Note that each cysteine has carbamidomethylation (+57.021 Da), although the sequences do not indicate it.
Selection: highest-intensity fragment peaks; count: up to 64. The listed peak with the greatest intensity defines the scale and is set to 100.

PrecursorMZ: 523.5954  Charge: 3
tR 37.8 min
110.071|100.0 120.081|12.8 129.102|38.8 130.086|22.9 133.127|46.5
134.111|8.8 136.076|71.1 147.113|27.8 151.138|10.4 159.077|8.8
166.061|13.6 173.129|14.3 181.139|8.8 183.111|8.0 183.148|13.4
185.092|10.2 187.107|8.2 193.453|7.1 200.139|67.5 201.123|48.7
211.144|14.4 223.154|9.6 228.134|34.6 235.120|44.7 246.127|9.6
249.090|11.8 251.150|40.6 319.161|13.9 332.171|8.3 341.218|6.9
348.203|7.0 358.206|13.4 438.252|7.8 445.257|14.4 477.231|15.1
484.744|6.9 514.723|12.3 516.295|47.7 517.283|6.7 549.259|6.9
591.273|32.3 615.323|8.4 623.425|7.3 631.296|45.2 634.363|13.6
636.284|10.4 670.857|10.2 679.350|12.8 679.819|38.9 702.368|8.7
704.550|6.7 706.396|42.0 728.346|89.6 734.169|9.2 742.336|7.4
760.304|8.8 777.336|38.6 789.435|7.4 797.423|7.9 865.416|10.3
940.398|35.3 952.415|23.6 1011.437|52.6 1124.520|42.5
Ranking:
1. IPPHLAYGENGTGDK (prob. 99%)
PTMs: none | Calculated mass: 1567.7631 Da | Error: +0.8 ppm | Source protein: Peptidyl-prolyl cis-trans isomerase FKBP10 (FKBP10, Q96AY3) | Protein positions: 343-357 | Taxon: Homo sapiens | Observed mass: 1567.764 Da | Order not shown by the fragments: G8-E9, G11-T12, G13-D14
Annotated peaks: {"110.07": "H immonium", "129.10": "y1-H2O", "130.09": "y1-NH3", "136.08": "Y immonium", "147.11": "y1", "159.08": "GT internal", "183.15": "a2", "211.14": "b2", "223.15": "HL-CO internal", "235.12": "PH internal", "251.15": "HL internal", "319.16": "y3", "332.17": "PPH internal", "348.20": "PHL internal", "445.26": "b4", "477.23": "y5", "516.30": "PPHLA internal", "591.27": "y6", "631.30": "y12(2+)", "679.82": "y13(2+)", "728.35": "y14(2+)", "760.30": "y8-NH3", "777.34": "y8", "940.40": "y9", "1011.44": "y10", "1124.52": "y11"}

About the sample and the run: The sample material stems from Homo sapiens. Sample conditions: strain: HCA2-hTert; material: primary fibroblasts; genotype: wild type; treatment: heavy SILAC labeling (13C6 Arg, 13C6 Lys); time: 4 days of labeling; medium: SILAC MEM with 15% dialyzed FBS; setting: confluent quiescent culture; fraction: 4. Precursors were fragmented using HCD.